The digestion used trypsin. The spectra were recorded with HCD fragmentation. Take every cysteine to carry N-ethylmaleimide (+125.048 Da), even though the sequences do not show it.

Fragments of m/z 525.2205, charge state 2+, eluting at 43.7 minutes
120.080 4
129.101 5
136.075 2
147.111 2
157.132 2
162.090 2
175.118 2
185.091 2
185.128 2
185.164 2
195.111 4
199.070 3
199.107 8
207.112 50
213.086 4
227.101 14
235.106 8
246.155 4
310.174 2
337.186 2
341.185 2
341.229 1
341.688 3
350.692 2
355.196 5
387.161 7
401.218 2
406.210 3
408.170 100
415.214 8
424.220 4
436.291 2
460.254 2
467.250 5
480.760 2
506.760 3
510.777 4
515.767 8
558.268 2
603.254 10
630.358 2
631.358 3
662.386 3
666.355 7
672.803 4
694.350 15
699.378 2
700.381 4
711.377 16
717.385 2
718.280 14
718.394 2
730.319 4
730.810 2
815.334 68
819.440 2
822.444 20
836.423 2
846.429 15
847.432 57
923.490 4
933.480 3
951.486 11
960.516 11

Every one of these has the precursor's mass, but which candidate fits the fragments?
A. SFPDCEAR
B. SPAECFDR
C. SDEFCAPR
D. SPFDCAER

Answer: A
The counts of b and y ions that match are 7 for A, 2 for B, 1 for C and 4 for D.

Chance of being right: 95%
Peak assignments: 175.118 = y1 +R; 246.155 = y2 +A; 603.254 = y4 +CE; 718.280 = y5 +D; 815.334 = y6 +P; 408.170 = y6^2+; 235.106 = b2 +SF; 207.112 = a2; 185.091 = int PD-28; 213.086 = int PD; 120.080 = imm F